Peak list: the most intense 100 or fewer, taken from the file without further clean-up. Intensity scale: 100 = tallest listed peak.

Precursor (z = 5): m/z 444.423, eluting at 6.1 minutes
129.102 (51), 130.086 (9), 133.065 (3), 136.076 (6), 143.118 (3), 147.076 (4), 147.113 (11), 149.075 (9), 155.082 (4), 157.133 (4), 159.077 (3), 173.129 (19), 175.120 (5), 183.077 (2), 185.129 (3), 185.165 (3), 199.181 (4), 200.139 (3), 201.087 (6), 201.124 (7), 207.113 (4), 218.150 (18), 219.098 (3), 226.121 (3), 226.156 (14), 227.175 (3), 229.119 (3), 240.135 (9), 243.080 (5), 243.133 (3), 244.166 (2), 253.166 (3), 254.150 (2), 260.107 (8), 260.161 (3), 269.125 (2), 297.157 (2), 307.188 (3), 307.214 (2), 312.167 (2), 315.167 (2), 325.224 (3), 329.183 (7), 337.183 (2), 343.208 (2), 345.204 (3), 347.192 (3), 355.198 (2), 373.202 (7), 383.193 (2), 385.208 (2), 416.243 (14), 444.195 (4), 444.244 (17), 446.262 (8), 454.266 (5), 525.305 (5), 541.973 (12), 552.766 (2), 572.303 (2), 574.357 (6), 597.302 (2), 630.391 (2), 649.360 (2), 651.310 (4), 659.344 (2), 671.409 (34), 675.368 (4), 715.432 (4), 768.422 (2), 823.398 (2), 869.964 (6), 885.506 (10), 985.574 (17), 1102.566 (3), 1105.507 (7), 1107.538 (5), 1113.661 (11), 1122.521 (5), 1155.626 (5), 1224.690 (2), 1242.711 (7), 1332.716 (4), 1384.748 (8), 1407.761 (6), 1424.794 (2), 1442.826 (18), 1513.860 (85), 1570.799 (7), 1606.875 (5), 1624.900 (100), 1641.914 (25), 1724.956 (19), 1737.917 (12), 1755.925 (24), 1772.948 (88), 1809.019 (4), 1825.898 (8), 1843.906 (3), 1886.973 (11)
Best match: SLSSGDTGECTDKAHVDVKLR - highly likely
Molecular formula: C90H152N28O35S
Calculated mass: 2217.0696 Da
Intensity explained: 7%
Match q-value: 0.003
Order not fixed by the main ion series: S1-L2, G5-T7, G8-E9, C10-V16, D17-L20
Assigned peaks:
ion	m/z
a(2)	173.129
y(1)	175.120
y(3)-17^2	200.139
b(2)	201.124
a(3)	260.161
y(5)-17^2	307.188
y(5)	630.391
y(12)	1384.748
y(14)	1570.799
y(17)-18	1825.898
y(17)	1843.906
Likely co-fragmented peptide: MQASIEKGGSLPKVEAK, charge 4, m/z 444.00; its peaks: y(1) 147.113, y(2) 218.150, b(2) 260.107, y(3) 347.192, y(4) 446.262, y(5) 574.357, y(6) 671.409, y(10) 985.574, b(11) 1102.566, y(11) 1113.661, y(12) 1242.711, y(14) 1442.826, y(15) 1513.860, y(16) 1641.914

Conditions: The proteins had been digested by trypsin. What were the spectra measured on? Q Exactive.